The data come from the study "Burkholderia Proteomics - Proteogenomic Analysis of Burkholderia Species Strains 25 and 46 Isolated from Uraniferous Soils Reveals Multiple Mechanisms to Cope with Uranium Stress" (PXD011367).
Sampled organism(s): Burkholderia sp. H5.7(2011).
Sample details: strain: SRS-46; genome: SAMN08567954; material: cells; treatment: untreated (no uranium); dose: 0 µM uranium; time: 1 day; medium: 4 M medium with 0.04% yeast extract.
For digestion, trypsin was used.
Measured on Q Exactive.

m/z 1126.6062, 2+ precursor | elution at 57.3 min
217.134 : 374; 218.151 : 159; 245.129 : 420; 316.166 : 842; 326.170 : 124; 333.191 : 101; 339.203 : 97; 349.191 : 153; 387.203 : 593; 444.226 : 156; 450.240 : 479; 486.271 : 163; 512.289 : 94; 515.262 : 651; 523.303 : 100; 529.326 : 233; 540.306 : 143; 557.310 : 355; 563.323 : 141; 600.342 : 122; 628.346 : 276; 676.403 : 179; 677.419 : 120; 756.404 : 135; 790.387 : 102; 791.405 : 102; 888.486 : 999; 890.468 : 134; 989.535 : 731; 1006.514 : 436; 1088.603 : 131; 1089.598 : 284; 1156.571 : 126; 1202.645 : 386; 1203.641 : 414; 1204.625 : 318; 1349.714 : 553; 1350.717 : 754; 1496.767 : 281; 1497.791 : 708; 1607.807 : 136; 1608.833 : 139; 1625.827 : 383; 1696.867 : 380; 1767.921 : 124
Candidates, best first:
1. LGAPFAAQFFNVTPDLLTMAK (fairly high, 90%)
Modified residues: none; Calculated mass: 2251.1711 Da; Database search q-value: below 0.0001; Residues whose order the peaks leave open: L1-P4, P14-D15, A20-K21
Annotation:
  218.15 y2
  316.17 internal APF
  326.17 internal PDL
  339.20 b4
  349.19 y3
  387.20 internal APFA
  450.24 y4
  486.27 b5
  515.26 internal PFAAQ
  540.31 internal PDLLT
  557.31 b6
  563.32 y5
  628.35 b7
  676.40 y6
  756.40 b8
  888.49 y8
  989.54 y9
  1088.60 y10
  1202.65 y11
  1203.64 y11 M+1
  1349.71 y12
  1350.72 y12 M+1
  1607.81 y14-NH3